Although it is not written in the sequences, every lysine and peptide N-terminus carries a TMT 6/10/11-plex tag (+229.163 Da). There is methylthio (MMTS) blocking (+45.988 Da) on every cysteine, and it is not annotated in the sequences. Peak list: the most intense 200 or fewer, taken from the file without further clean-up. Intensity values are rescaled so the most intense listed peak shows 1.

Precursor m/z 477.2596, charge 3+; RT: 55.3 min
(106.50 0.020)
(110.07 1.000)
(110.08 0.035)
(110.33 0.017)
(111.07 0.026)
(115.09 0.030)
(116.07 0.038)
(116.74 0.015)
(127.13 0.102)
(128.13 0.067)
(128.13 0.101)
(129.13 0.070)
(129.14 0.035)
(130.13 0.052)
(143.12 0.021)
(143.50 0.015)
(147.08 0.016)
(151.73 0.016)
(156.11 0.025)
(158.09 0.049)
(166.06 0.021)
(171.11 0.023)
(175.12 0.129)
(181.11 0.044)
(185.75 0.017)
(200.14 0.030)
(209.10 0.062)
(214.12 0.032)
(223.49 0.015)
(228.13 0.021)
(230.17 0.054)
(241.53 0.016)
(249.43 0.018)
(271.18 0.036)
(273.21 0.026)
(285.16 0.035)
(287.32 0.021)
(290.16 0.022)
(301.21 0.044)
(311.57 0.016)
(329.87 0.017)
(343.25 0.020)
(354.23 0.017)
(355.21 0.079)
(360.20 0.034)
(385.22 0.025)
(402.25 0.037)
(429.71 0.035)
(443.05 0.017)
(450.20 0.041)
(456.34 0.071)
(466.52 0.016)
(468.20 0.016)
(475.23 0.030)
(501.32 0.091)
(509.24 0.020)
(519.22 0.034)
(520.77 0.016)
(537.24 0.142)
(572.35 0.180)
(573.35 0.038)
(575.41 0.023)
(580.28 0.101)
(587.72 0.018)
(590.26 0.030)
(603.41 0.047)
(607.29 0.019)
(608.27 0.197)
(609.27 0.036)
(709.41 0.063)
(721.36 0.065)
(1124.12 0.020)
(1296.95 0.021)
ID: ACSAIHAVNLR
Match confidence: confident, 99%
Formula: C57[13C]4H105N18[15N]O16S2 | Source protein: FLII actin remodeling protein (FLII, A0A5F9DEW2) | Protein positions: 527-537 | Protein's organism: Oryctolagus cuniculus
What each peak is: 175.12 y1, 402.25 y3, 501.32 y4, 572.35 y5, 709.41 y6, 355.21 y6(2+), 301.21 b1, 450.20 b2, 537.24 b3, 608.27 b4, 721.36 b5, 429.71 b6(2+), 158.09 y1-NH3, 271.18 y2-NH3, 385.22 y3-NH3, 519.22 b3-H2O, 590.26 b4-H2O, 273.21 a1, 509.24 a3, 580.28 a4, 143.12 internal AV-CO, 171.11 internal AV, 181.11 internal HA-CO, 200.14 internal NL-CO, 209.10 internal HA, 214.12 internal VN, 228.13 internal NL, 285.16 internal AVN, 110.07 immonium H, 230.17 tag ion, 127.13 reporter ion, 128.13 reporter ion, 128.13 reporter ion, 129.13 reporter ion, 129.14 reporter ion, 130.13 reporter ion, 111.07 immonium H+i, 573.35 y5+i, 609.27 b4+i

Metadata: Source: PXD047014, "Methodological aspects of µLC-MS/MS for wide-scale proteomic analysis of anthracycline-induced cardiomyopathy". The sample material stems from Oryctolagus cuniculus. Experimental condition: strain: New Zealand White; material: left ventricular myocardium; tmt channels: daunorubicin-treated and saline control, 3 animals each. The peptides come from proteins digested with trypsin. Spectra were recorded on Q Exactive using HCD fragmentation.